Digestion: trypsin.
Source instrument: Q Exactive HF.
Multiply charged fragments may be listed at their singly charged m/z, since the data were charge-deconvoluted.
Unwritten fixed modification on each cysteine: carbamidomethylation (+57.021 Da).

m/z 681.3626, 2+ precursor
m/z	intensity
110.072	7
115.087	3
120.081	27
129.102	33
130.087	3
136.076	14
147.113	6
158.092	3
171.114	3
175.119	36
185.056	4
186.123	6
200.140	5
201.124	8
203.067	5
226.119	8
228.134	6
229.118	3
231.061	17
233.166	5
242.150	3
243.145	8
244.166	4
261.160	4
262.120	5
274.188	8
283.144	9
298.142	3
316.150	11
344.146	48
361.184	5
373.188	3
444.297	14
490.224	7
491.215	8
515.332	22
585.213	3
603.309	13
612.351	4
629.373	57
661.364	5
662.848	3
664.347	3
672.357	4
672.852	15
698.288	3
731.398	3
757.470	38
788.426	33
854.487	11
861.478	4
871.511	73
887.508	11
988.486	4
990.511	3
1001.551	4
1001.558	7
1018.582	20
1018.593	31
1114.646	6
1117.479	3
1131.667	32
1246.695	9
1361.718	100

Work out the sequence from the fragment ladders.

Precursor m/z 681.3626 at 2+ works out to 1360.711 Da neutral mass.

From the C-terminus, the y series, with water plus one proton (19.018) as its origin:
y1 175.119: +156.101 = R
y2 274.188: +99.069 = V
y4 444.297: +170.109 = a gap (could be A + V, or G + L/I, in either order)
y5 515.332: +71.035 = A
y6 629.373: +114.041 = N
y7 757.470: +128.097 = K
y8 871.511: +114.041 = N
y9 1018.582: +147.071 = F
y10 1131.667: +113.085 = L/I
y11 1246.695: +115.028 = D
Spacing between the final y ion and MH+: 115.02 = D

b ladder as read from the N-terminus, with a proton (1.007) as the base:
b2 231.061: +230.054 = perhaps D + D
b3 344.146: +113.085 = L/I
b4 491.215: +147.069 = F

These steps get as far as DDLFNKNA[170.109]VR, leaving the gaps open. Any L could be I.

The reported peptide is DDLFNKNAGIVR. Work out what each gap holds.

Gap 170.109 -> GI (170.106)
The whole peptide comes to 1360.710 Da, against 1360.711 measured.

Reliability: 99%
Annotated peaks:
mz,ion
1361.718,precursor
871.511,y8
629.373,y6
344.146,b3
757.470,y7
175.119,y1
1131.667,y10
120.081,Imm-F
515.332,y5
1018.582,y9
231.061,b2
672.852,precursor-NH3²⁺
444.297,y4
316.150,a3
854.487,y8-NH3
1246.695,y11
201.124,internal DL-CO
491.215,b4
274.188,y2
243.145,internal NK
1114.646,y10-NH3
203.067,a2
233.166,internal LF-CO
262.120,internal FN
612.351,y6-NH3
261.160,internal LF
1001.551,y9-NH3
672.357,precursor-H2O²⁺
242.150,internal AGI
158.092,y1-NH3
171.114,internal GI
229.118,internal DL